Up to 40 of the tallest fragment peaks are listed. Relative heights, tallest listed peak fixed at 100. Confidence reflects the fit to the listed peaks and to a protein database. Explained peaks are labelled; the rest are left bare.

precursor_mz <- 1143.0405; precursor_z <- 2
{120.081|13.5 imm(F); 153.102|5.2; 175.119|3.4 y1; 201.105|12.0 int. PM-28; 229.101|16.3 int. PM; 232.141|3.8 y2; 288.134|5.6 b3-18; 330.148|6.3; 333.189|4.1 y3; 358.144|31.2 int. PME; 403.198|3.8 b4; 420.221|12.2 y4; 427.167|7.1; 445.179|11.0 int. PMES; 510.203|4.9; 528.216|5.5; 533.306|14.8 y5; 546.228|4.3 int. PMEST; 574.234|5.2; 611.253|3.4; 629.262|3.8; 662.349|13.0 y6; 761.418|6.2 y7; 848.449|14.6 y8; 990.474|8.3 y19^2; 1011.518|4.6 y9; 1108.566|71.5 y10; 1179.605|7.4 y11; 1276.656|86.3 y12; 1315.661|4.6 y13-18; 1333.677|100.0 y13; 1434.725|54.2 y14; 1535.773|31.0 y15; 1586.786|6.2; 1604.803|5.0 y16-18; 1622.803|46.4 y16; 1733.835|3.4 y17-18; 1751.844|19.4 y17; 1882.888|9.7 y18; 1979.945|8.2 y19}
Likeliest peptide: ASFPMESTTGPAPYSVELSTGR, firm, 99%
Modifications: none; Formula: C99H153N25O35S; Error: -0.8 ppm; Bond coverage: 19 of 21; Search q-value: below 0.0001; Source protein: Rhoptry metalloprotease toxolysin TLN1 (TLN1, S8G9G0); Precursor neutral mass: 2284.066 Da

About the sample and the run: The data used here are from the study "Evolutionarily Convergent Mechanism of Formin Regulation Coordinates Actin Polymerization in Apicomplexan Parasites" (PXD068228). The biological material was derived from Toxoplasma gondii ME49. Recorded for this sample: strain: ME49; extract: in-gel tryptic digest. Proteins were digested with trypsin. The measurements were made on Orbitrap Eclipse.